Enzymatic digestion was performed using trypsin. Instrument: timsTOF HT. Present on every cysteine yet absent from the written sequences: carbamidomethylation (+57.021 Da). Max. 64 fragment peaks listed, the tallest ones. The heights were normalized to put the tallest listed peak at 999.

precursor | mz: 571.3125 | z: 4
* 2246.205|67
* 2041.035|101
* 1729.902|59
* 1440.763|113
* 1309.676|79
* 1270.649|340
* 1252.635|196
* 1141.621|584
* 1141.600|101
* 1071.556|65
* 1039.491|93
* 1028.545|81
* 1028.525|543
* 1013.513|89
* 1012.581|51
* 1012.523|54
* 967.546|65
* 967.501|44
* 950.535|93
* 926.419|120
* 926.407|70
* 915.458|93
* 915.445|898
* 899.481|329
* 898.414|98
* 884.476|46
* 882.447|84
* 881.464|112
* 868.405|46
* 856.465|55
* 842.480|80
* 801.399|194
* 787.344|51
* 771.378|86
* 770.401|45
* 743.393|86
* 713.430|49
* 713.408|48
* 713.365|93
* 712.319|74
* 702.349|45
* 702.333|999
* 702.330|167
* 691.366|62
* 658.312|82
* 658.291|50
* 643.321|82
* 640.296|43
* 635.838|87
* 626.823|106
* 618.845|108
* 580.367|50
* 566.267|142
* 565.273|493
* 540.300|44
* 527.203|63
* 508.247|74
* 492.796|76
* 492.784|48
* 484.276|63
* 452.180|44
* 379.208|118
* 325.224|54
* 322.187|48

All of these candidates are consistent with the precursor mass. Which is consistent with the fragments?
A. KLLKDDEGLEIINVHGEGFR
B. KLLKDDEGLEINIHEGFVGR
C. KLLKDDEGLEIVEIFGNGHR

A fits best.

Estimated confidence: 99%
Fragment matches: y(2) 322.187; y(3) 379.208; y(4) 508.247; y(5) 565.273; b(11)-H2O++ 618.845; y(11)-H2O++ 626.823; y(11)++ 635.838; y(17)+++ 643.321; y(6) 702.330; y(7) 801.399; b(8)-H2O 881.464; b(8)-NH3 882.447; y(8)-NH3 898.414; b(8) 899.481; y(8) 915.445; y(9) 1028.525; b(10) 1141.600; y(10) 1141.621; y(11)-H2O 1252.635; y(11) 1270.649; y(13) 1440.763; y(18) 2041.035